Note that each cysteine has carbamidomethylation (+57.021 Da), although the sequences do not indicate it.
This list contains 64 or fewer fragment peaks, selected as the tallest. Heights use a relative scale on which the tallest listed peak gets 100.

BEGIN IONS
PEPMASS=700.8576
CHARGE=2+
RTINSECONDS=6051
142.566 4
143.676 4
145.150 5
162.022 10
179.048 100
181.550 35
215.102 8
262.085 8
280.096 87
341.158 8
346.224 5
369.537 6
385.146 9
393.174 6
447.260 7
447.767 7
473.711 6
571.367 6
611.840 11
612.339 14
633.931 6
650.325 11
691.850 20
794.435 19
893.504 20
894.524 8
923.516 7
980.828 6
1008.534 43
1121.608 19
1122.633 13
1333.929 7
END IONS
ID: VPTPNVSVVDLTC (90%)
Modifications: only the fixed ones; Formula: C60H101N15O21S; Mass error: -0.8 ppm; Share of listed intensity explained: 63%; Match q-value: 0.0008; Measured neutral mass: 1399.701 Da; Cleavage: one end was not made by the enzyme; Residues the ladder does not order: V1-V8
Annotated peaks: {"179.048": "y1", "215.102": "VD internal", "262.085": "y2-H2O", "280.096": "y2", "393.174": "y3", "691.850": "precursor-H2O^2", "794.435": "b8", "893.504": "b9", "1008.534": "b10", "1121.608": "b11"}

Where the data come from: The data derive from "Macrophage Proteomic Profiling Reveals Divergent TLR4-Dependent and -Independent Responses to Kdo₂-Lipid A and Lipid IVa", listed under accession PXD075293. This sample is of Mus musculus origin. Sample conditions: strain: immortalized bone-marrow-derived macrophages (iBMDM); material: cells; genotype: AOAH knockout; treatment: Pam3CSK4 priming then transfected Kdo2-lipid A (double stimulation); time: 6 h priming then 24 h transfection. The digest was prepared with trypsin. The spectra come from LTQ Orbitrap Elite, and fragmentation was by HCD.